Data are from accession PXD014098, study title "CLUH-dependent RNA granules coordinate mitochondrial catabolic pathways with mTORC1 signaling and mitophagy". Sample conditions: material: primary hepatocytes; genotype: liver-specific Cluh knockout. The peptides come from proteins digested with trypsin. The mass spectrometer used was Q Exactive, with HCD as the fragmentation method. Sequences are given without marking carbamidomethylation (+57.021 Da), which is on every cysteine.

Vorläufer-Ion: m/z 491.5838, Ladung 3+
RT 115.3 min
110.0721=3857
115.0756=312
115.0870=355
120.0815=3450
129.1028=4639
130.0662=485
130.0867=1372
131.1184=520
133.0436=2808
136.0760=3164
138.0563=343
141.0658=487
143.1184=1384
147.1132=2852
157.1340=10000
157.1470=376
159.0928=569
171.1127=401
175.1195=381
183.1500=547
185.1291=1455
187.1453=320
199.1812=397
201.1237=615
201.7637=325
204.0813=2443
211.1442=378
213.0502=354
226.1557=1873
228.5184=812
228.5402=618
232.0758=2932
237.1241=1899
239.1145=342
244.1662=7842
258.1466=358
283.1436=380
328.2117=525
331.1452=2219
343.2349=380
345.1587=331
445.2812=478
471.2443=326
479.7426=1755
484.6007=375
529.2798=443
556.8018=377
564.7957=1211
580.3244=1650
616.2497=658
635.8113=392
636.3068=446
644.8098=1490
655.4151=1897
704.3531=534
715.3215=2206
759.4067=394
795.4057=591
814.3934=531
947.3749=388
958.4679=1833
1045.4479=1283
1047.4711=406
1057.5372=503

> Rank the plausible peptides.
#1 ALCAVYEHWVPK, probability 0.99

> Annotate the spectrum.
imm H at 110.0721; y1-18 at 129.1028; y1-17 at 130.0867; imm C(cam) at 133.0436; imm Y at 136.0760; int(AV-28) at 143.1184; y1 at 147.1132; a2 at 157.1340; imm W at 159.0928; int(AV) at 171.1127; b2 at 185.1291; int(CA-28) at 204.0813; y2-18 at 226.1557; int(CA) at 232.0758; y2 at 244.1662; int(CAV) at 331.1452; y3 at 343.2349; b3 at 345.1587; y7^2+ at 479.7426; y8^2+ at 529.2798; y9^2+ at 564.7957; int(YEHW) at 616.2497; y10-18^2+ at 635.8113; y10-17^2+ at 636.3068; y10^2+ at 644.8098; y6 at 795.4057; y7 at 958.4679; y8 at 1057.5372